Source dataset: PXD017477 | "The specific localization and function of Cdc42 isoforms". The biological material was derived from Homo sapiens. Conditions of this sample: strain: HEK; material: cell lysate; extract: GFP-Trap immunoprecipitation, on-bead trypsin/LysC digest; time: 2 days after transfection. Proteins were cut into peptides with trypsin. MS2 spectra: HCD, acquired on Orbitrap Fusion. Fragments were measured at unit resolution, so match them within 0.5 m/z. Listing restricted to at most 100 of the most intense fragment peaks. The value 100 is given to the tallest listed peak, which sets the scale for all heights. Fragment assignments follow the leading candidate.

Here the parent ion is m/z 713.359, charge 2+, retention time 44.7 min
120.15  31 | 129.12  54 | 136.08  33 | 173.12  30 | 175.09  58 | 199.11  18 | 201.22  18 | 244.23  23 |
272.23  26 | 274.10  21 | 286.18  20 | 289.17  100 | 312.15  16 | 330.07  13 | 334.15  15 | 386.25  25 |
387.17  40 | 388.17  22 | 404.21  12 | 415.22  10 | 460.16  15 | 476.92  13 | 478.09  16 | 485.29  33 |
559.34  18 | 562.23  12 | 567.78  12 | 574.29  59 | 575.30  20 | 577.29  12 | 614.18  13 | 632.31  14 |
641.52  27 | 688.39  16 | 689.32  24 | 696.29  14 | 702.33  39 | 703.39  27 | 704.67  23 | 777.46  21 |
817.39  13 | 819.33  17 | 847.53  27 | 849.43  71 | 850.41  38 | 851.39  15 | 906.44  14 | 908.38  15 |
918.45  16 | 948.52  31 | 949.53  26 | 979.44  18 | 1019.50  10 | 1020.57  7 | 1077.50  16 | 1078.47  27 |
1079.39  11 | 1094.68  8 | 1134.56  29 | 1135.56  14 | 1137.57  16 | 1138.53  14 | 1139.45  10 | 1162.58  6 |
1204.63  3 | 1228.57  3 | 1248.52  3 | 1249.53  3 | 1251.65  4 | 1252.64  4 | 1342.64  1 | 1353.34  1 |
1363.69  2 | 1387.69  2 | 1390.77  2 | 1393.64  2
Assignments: 175.09 y1 +R, 289.17 y2 +N, 404.21 y3 +D, 574.29 y5 +GI, 702.33 y6 +K, 849.43 y7 +F, 948.52 y8 +V, 1077.50 y9 +E, 1134.56 y10 +G, 567.78 y10++, 641.52 y11++ +F, 478.09 b5, 577.29 b6 +V, 1137.57 b11, 1251.65 b12 +N, 386.25 y3-H2O, 387.17 y3-NH3, 274.10 b3-H2O, 460.16 b5-H2O, 696.29 a7, 120.15 immonium F, 575.30 y5 isotope, 850.41 y7 isotope, 1135.56 y10 isotope, 1138.53 b11 isotope
Best candidate: GSFGEVFKGIDNR (confident, 99%)
Modified residues: none | Theoretical neutral mass: 1424.7048 Da | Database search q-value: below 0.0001 | Order not fixed by the main ion series: G1-S2, G9-I10